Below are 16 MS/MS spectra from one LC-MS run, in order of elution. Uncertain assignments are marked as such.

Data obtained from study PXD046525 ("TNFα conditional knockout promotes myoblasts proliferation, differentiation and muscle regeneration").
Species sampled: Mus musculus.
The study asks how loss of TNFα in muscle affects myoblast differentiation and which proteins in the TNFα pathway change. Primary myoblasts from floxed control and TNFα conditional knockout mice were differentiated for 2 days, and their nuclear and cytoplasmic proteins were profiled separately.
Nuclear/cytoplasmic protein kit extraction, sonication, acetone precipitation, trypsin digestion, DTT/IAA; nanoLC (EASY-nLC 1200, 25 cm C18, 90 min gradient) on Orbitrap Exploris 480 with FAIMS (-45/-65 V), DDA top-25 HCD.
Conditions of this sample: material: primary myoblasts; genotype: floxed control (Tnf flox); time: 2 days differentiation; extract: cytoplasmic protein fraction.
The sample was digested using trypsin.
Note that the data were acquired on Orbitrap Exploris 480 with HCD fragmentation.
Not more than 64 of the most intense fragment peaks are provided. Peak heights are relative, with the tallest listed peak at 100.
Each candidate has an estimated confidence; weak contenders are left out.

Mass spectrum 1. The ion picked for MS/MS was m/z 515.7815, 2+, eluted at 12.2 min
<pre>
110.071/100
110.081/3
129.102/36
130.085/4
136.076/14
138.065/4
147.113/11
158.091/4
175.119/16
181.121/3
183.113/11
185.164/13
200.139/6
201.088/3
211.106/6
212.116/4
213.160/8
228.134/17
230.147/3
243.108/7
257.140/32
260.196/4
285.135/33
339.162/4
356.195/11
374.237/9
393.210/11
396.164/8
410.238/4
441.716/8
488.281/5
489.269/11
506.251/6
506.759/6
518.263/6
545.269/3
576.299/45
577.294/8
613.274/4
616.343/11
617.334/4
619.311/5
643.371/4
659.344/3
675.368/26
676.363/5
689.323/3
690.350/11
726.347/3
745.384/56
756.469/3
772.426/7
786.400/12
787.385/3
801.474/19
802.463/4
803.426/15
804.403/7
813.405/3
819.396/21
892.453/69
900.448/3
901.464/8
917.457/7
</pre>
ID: LNQVSN(deam)NIK
Reliability: highly likely
Next best: LNQVSNN(deam)IK (less likely)
Positional isomers that this scan does not fully resolve.
Modified residues: deamidation on N6
Chemical formula: C43H75N13O16
Error: +2.9 ppm
Intensity explained: 30%
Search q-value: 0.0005
Explained peaks, taking the likeliest candidate: 576.30 y5, 129.10 y1-H2O, 675.37 y6, 228.13 b2, 803.43 y7, 786.40 y7-NH3, 393.21 y7-H2O 2+, 356.20 b3, 147.11 y1, 489.27 y4, 374.24 y3, 917.46 y8, 211.11 b2-NH3, 200.14 a2, 260.20 y2, 339.16 b3-NH3, 130.09 y1-NH3, 900.45 y8-NH3

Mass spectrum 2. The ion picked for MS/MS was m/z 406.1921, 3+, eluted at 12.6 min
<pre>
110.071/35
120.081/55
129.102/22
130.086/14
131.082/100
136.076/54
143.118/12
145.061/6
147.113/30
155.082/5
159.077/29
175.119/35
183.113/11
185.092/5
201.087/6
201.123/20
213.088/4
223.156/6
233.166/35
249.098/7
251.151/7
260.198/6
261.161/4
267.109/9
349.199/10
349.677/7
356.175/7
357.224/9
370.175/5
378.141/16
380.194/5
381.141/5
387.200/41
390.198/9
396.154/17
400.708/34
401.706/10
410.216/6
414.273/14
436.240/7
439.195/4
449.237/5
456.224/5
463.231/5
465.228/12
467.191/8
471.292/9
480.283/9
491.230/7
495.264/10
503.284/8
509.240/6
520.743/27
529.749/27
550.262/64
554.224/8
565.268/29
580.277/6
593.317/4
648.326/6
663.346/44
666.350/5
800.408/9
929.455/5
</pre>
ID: SAEEHIYPDR
Reliability: almost certain
Next best: none found
Modified residues: none
Chemical formula: C52H77N15O19
Error: +2.0 ppm
Intensity explained: 63%
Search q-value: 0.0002
Specificity: one end was not made by the enzyme
Explained peaks: 131.08 a2, 550.26 y4, 136.08 imm. Y, 663.35 y5, 387.20 y3, 110.07 imm. H, 175.12 y1, 400.71 y6 2+, 565.27 y9 2+, 159.08 b2, 529.75 y8 2+, 520.74 y8-H2O 2+, 396.15 int(EEH), 378.14 int(EEH-H2O), 465.23 y7 2+, 800.41 y6, 267.11 int(EH), 467.19 int(AEEH), 554.22 b5, 249.10 int(EH-H2O), 251.15 int(HI), 223.16 int(HI-CO), 509.24 int(EEHI), 201.09 int(AE), 456.22 y7-H2O 2+, 380.19 int(EHI), 929.46 y7, 185.09 int(PD-CO), 370.18 y3-NH3, 213.09 int(PD)

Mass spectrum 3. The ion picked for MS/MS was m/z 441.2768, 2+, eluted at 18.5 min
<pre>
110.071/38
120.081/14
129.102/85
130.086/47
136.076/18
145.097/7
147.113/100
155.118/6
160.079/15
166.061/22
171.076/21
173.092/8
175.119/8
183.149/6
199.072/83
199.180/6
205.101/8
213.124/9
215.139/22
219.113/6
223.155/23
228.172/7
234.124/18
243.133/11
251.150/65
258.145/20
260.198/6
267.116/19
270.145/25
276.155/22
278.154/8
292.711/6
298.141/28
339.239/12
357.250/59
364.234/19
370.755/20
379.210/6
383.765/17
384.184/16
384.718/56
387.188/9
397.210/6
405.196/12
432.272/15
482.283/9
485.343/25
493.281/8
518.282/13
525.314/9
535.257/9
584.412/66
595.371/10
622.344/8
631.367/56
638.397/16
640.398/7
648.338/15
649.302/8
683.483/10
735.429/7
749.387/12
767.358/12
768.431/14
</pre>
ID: (+26)-DGVVKPLK
Reliability: highly likely
Next best: none found
Modified residues: an acetaldehyde adduct on the N-terminus
Error: +1.0 ppm
Intensity explained: 46%
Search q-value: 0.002
Explained peaks: 147.11 y1, 129.10 y1-H2O, 199.07 b2, 584.41 y5, 357.25 y3, 130.09 y1-NH3, 298.14 b3, 270.15 a3, 485.34 y4, 171.08 a2, 370.76 y7 2+, 432.27 precursor-H2O 2+, 339.24 y3-H2O, 683.48 y6, 260.20 y2, 397.21 b4, 292.71 y5 2+

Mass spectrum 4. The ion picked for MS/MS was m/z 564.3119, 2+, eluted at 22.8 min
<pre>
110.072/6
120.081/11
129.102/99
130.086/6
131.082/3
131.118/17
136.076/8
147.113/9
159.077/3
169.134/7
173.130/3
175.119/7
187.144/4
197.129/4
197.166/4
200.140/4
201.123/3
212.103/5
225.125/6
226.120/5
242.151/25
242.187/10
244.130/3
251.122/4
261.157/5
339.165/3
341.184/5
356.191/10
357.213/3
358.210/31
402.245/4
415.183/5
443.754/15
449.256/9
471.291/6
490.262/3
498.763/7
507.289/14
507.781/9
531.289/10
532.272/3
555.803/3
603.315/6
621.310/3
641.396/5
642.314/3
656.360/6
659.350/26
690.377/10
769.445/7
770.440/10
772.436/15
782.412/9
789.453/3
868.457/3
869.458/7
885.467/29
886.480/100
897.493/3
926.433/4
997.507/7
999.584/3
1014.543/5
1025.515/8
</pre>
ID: LQNIQENIR
Reliability: almost certain
Next best: none found
Modified residues: none
Chemical formula: C47H82N16O16
Error: -0.2 ppm
Intensity explained: 36%
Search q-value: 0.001
Specificity: one end was not made by the enzyme
Explained peaks: 886.48 y7, 659.35 y5, 242.15 b2, 772.44 y6, 356.19 b3, 531.29 y4, 869.46 y7-NH3, 175.12 y1, 498.76 y8-H2O 2+, 997.51 y8-NH3, 225.13 b2-NH3, 1014.54 y8, 402.25 y3, 339.17 b3-NH3, 555.80 precursor-NH3 2+, 868.46 y7-H2O, 642.31 y5-NH3

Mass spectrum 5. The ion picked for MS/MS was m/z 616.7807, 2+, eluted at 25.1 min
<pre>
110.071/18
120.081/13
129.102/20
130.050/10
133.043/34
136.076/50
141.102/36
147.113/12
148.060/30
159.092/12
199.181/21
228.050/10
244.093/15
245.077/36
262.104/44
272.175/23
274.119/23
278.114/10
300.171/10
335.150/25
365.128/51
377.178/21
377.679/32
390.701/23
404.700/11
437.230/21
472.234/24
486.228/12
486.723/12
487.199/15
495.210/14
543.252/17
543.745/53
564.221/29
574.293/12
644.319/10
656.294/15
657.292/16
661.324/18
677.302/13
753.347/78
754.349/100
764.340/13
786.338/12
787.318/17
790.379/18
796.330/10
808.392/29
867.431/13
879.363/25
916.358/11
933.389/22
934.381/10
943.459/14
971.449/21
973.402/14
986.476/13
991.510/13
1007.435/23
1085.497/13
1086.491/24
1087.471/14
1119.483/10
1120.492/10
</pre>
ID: IWHHSFYNE
Reliability: almost certain
Next best: none found
Modified residues: none
Chemical formula: C59H73N15O15
Error: +4.7 ppm
Intensity explained: 36%
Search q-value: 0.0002
Specificity: one end was not made by the enzyme
Explained peaks: 136.08 imm. Y, 262.10 y2, 245.08 y2-NH3, 148.06 y1, 808.39 b6, 272.18 a2, 933.39 y7, 971.45 b7, 437.23 b3, 790.38 b6-H2O, 110.07 imm. H, 661.32 b5, 543.25 b8 2+, 244.09 y2-H2O, 943.46 a7, 120.08 imm. F, 1085.50 b8, 159.09 imm. W, 574.29 b4, 486.23 b7 2+, 916.36 y7-NH3, 404.70 b6 2+, 1120.49 y8 M+1, 300.17 b2, 1119.48 y8, 130.05 y1-H2O, 796.33 y6

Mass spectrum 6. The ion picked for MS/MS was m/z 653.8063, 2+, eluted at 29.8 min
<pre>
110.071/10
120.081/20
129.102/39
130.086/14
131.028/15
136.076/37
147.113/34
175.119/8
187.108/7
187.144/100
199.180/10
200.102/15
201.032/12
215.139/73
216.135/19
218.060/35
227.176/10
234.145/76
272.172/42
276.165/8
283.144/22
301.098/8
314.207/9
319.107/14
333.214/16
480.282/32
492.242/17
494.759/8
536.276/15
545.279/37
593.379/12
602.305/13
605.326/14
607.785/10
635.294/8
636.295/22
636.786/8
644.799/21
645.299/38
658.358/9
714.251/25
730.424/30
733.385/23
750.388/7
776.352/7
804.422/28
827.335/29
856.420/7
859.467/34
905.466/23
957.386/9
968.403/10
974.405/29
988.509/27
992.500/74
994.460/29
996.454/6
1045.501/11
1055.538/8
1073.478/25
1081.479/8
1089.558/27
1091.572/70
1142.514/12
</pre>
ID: CNTEEHIFVSK
Reliability: highly likely
Next best: none found
Modified residues: none
Chemical formula: C56H87N15O19S
Error: -3.3 ppm
Intensity explained: 48%
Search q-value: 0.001
Explained peaks: 234.15 y2, 129.10 y1-H2O, 645.30 precursor-NH3 2+, 545.28 y9 2+, 218.06 b2, 859.47 y7, 147.11 y1, 480.28 y4, 730.42 y6, 974.41 b8, 827.34 b7, 988.51 y8, 1089.56 y9, 714.25 b6, 1073.48 b9, 644.80 precursor-H2O 2+, 120.08 imm. F, 216.14 y2-H2O, 333.21 y3, 536.28 y9-H2O 2+, 130.09 y1-NH3, 319.11 b3, 602.31 y10 2+, 201.03 b2-NH3, 110.07 imm. H, 957.39 b8-NH3, 301.10 b3-H2O, 494.76 y8 2+, 187.11 int(VS)

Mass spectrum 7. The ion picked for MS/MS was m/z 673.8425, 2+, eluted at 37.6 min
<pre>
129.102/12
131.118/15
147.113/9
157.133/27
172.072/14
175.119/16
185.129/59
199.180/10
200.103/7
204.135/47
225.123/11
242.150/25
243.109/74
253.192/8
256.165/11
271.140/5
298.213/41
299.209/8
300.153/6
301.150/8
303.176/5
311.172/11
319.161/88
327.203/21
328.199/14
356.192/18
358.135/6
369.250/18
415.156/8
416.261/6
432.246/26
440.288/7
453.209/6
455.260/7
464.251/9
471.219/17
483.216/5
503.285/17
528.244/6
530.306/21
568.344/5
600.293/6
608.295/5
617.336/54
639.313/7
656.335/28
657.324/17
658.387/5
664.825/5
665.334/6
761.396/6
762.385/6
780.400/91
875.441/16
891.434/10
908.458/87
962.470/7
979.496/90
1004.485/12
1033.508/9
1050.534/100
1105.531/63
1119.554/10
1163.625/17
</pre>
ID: LQTENCELLQR
Reliability: highly likely
Next best: none found
Modified residues: none
Chemical formula: C55H95N17O20S
Error: +3.3 ppm
Intensity explained: 12%
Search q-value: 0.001
Explained peaks: 1105.53 y9, 242.15 b2, 175.12 y1, 875.44 y7, 1004.49 y8, 225.12 b2-NH3, 761.40 y6, 416.26 y3, 608.30 y10-H2O 2+, 658.39 y5, 303.18 y2

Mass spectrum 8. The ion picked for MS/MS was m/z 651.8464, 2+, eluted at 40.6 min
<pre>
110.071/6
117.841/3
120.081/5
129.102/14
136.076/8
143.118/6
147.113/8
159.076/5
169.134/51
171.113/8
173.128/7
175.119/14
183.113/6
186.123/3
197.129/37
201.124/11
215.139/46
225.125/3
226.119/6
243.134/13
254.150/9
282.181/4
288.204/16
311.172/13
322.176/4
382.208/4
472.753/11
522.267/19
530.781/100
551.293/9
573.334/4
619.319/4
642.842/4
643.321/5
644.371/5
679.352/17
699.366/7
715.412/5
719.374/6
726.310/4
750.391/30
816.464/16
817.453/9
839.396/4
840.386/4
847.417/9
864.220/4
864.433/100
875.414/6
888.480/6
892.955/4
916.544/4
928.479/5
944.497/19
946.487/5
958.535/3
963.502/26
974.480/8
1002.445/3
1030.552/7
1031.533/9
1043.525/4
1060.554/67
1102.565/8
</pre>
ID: ELPVNAQNYVR
Reliability: highly likely
Next best: none found
Modified residues: none
Chemical formula: C57H91N17O18
Error: +4.2 ppm
Intensity explained: 65%
Explained peaks: 864.43 y7, 530.78 y9 2+, 1060.55 y9, 169.13 int(PV-CO), 215.14 a2, 197.13 int(PV), 750.39 y6, 963.50 y8, 522.27 y9-NH3 2+, 679.35 y5, 175.12 y1, 311.17 int(PVN), 243.13 b2, 551.29 y4, 136.08 imm. Y, 322.18 b3-H2O, 1043.53 y9-NH3, 642.84 precursor-H2O 2+, 382.21 int(PVNA), 225.13 b2-H2O

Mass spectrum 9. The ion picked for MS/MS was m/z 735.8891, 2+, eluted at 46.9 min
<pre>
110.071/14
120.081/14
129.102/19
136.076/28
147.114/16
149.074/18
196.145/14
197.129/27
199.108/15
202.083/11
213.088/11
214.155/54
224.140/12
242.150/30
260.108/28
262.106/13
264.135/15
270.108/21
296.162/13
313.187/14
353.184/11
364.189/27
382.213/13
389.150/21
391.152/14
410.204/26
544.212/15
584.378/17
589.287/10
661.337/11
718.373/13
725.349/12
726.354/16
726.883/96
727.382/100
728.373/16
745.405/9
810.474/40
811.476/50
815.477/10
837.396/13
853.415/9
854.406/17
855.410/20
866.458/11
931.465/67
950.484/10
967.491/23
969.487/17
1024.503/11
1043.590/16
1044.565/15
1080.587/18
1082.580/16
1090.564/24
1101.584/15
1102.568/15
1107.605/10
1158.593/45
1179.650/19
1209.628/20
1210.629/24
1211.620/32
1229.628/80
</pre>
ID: QLAGGIGERPQPTF
Reliability: almost certain
Next best: none found
Modified residues: none
Chemical formula: C65H103N19O20
Error: +0.7 ppm
Intensity explained: 50%
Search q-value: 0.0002
Specificity: one end was not made by the enzyme
Explained peaks: 727.38 precursor-NH3 2+, 726.88 precursor-H2O 2+, 1229.63 y12, 931.47 y8, 214.16 a2, 1158.59 y11, 1211.62 y12-H2O, 242.15 b2, 364.19 y3, 410.20 b5-NH3, 1090.56 b11-NH3, 728.37 y6-NH3, 199.11 int(PT), 1044.57 y9, 1101.58 y10, 313.19 b3, 120.08 imm. F, 296.16 b3-NH3, 224.14 b2-H2O, 353.18 b4-NH3, 1107.61 b11, 589.29 y5, 745.41 y6

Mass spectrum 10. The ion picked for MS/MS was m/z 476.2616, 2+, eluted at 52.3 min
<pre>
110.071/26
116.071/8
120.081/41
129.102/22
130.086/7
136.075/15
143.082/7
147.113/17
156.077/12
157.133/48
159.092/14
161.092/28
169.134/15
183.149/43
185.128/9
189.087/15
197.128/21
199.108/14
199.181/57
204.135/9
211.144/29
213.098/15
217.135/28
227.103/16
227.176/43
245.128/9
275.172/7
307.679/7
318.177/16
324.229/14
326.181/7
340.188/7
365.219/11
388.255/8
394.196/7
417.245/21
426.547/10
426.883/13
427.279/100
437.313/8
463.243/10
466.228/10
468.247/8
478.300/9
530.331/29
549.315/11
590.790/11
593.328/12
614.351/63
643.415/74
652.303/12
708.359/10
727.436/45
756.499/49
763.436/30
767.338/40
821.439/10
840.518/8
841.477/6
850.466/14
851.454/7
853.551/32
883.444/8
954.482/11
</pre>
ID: TSGLDIFAK
Reliability: highly likely
Next best: none found
Modified residues: none
Chemical formula: C43H70N10O14
Error: +1.4 ppm
Intensity explained: 16%
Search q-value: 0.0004
Specificity: one end was not made by the enzyme
Explained peaks: 120.08 imm. F, 763.44 y7, 161.09 a2, 129.10 y1-H2O, 147.11 y1, 189.09 b2, 850.47 y8, 593.33 y5, 365.22 y3, 478.30 y4, 130.09 y1-NH3

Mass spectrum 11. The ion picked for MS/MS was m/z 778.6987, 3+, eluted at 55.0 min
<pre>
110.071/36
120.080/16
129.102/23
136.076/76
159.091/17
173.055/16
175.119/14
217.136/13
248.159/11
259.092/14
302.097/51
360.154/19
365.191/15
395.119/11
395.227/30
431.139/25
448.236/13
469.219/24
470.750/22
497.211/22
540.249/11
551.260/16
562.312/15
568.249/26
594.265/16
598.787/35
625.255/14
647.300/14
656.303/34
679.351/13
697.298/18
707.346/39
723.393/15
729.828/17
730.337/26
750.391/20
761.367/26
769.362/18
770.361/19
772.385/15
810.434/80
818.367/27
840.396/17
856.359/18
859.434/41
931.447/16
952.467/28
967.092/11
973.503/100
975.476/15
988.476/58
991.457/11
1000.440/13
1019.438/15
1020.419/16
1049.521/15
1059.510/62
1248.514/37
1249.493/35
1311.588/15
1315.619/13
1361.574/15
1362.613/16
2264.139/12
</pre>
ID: DGEEPAKEYNN(deam)IYSTNIFTK
Reliability: about even
Next best: DGEEPAKEYN(deam)NIYSTNIFTK (about even)
Positional isomers that this scan does not fully resolve.
Explained peaks, taking the likeliest candidate: 973.50 y8, 810.43 y7, 136.08 imm. Y, 302.10 b3, 859.43 y14-H2O 2+, 1248.51 b11, 395.23 y3, 952.47 y16 2+, 431.14 b4, 129.10 y1-H2O, 856.36 b8, 173.06 b2, 120.08 imm. F, 1361.57 b12, 723.39 y6, 1019.44 b9, 248.16 y2

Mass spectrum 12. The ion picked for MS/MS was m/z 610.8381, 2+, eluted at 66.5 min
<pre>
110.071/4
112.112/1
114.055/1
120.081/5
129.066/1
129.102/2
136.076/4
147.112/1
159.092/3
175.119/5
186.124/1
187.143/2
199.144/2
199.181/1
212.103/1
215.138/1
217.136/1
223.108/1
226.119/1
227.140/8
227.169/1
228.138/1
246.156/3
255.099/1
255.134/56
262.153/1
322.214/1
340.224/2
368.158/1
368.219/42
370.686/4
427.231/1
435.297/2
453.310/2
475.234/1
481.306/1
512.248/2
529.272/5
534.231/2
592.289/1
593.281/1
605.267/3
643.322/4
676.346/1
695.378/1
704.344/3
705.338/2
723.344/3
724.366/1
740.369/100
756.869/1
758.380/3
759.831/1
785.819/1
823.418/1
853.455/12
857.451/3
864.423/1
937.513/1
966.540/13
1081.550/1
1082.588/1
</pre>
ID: (+26)-IDIIPNPQER
Reliability: highly likely
Next best: none found
Modified residues: an acetaldehyde adduct on the N-terminus
Error: +4.6 ppm
Intensity explained: 78%
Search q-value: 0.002
Explained peaks: 740.37 y6, 255.13 b2, 368.22 b3, 966.54 y8, 853.46 y7, 227.14 a2, 175.12 y1, 529.27 y4, 370.69 y6 2+, 643.32 y5, 723.34 y6-NH3, 512.25 y4-NH3, 340.22 a3, 453.31 a4, 212.10 int(PN), 112.11 a1, 427.23 y7 2+, 226.12 int(PQ), 481.31 b4

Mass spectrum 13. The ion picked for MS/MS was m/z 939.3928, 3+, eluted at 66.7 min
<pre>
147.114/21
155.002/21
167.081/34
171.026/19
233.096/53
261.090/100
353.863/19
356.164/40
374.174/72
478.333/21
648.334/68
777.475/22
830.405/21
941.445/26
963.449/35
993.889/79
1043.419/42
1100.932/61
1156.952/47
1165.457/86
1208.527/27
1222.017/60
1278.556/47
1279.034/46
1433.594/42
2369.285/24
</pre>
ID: EMLLEDVGSEEEPEEDDEAPFQEK, carrying a sodium ion in place of a proton (+21.982 Da) at an undetermined site
Reliability: about even
Next best: none found
Explained peaks: 261.09 b2, 1165.46 y20 2+, 993.89 y17 2+, 374.17 b3, 648.33 y5, 1100.93 y19 2+, 1222.02 y21 2+, 233.10 a2, 1156.95 y20-NH3 2+, 1278.56 y22 2+, 1043.42 y18 2+, 1433.59 y12, 356.16 b3-H2O, 963.45 y8, 147.11 y1, 830.41 b7

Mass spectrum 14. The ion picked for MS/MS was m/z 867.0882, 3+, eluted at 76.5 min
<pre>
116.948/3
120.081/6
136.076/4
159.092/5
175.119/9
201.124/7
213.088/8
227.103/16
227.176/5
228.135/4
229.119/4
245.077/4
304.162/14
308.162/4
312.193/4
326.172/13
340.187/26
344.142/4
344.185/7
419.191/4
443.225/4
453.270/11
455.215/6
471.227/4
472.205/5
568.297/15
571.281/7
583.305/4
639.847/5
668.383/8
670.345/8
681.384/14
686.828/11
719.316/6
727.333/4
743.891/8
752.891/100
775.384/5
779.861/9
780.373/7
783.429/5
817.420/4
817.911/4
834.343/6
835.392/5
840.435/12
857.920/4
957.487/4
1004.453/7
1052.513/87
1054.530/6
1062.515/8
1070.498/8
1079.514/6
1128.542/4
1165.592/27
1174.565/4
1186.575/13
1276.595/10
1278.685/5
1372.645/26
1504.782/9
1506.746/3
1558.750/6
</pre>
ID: ETLVQDNIQWPTGLAVDYHN(deam)ER
Reliability: highly likely
Next best: none found
Modified residues: deamidation on N20
Chemical formula: C114H171N31O39
Error: +3.0 ppm
Intensity explained: 23%
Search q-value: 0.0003
Explained peaks: 1372.65 y12, 304.16 y2, 326.17 b3-H2O, 686.83 y12 2+, 779.86 y13 2+, 175.12 y1, 1070.50 y18-NH3 2+, 213.09 b2-H2O, 1004.45 y8, 344.19 b3, 834.34 y6, 1558.75 y13, 719.32 y5, 835.39 y14-NH3 2+, 159.09 imm. W, 1174.57 y10, 419.19 y3, 1128.54 y19 2+, 136.08 imm. Y

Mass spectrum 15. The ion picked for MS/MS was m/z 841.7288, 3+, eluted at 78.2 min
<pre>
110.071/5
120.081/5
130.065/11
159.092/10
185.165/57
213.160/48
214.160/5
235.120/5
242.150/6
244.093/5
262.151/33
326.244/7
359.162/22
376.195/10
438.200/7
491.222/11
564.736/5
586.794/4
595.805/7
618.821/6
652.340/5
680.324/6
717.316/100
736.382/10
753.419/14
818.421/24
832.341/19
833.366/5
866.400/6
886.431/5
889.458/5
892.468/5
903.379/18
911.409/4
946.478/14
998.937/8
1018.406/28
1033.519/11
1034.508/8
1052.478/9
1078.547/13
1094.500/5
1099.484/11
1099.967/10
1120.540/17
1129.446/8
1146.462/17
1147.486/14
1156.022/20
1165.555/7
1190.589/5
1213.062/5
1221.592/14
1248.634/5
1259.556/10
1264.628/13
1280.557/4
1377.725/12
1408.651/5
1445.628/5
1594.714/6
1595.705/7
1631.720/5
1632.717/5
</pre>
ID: VLLSNPHMWWLQDADPEN(deam)NSR
Reliability: highly likely
Next best: VLLSNPHMWWLQDADPENN(deam)SR (less likely)
Positional isomers that this scan does not fully resolve.
Modified residues: deamidation on N18
Chemical formula: C111H163N31O35S
Error: -0.1 ppm
Intensity explained: 67%
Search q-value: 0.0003
Explained peaks, taking the likeliest candidate: 717.32 y6, 185.17 a2, 213.16 b2, 262.15 y2, 1018.41 y9, 359.16 y6 2+, 1156.02 y19 2+, 832.34 y7, 903.38 y8, 1146.46 y10, 1147.49 y19-NH3 2+, 1264.63 b10, 1078.55 b9, 1377.73 b11, 491.22 y4, 1099.48 y18 2+, 1259.56 y11, 376.20 y3, 159.09 imm. W, 998.94 y16 2+, 1129.45 y10-NH3, 326.24 b3, 242.15 int(LQ), 892.47 b8, 1632.72 y13 M+1, 564.74 y10-H2O 2+, 244.09 int(QD), 1631.72 y13, 1445.63 y12, 110.07 imm. H, 235.12 int(PH)

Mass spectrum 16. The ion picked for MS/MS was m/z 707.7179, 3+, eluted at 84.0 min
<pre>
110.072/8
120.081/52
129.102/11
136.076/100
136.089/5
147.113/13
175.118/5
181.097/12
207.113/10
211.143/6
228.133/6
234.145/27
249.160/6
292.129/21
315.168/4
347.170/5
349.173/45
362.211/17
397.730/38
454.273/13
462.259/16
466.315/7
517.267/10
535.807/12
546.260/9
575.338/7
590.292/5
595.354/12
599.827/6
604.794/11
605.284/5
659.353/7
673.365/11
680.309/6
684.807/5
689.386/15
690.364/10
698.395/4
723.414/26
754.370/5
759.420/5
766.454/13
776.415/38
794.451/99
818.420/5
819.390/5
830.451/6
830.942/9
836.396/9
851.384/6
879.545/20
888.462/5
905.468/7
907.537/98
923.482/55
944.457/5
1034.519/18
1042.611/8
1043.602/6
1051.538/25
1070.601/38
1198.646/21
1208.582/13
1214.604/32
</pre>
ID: RPIVEQALYQFSNLLN(deam)SK
Reliability: almost certain
Next best: none found
Modified residues: deamidation on N16
Chemical formula: C96H153N25O29
Error: +2.5 ppm
Intensity explained: 84%
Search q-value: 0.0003
Explained peaks: 136.08 imm. Y, 794.45 b7, 907.54 b8, 923.48 y8, 120.08 imm. F, 349.17 y3, 397.73 b7 2+, 776.42 y7, 1070.60 b9, 1214.60 y10, 234.15 y2, 723.41 b6, 1051.54 y9, 292.13 int(YQ), 1198.65 b10, 879.55 a8, 1034.52 y9-NH3, 362.21 b6 2+, 462.26 y4, 689.39 y6, 147.11 y1, 766.45 a7, 454.27 b8 2+, 535.81 b9 2+, 595.35 b5, 129.10 y1-H2O, 673.37 b11 2+, 517.27 y9-H2O 2+, 1042.61 a9, 575.34 y5, 905.47 y8-H2O, 466.32 b4, 211.14 int(PI), 830.45 b14 2+, 228.13 int(NL), 599.83 b10 2+, 175.12 b3-H2O 2+, 315.17 int(SNL)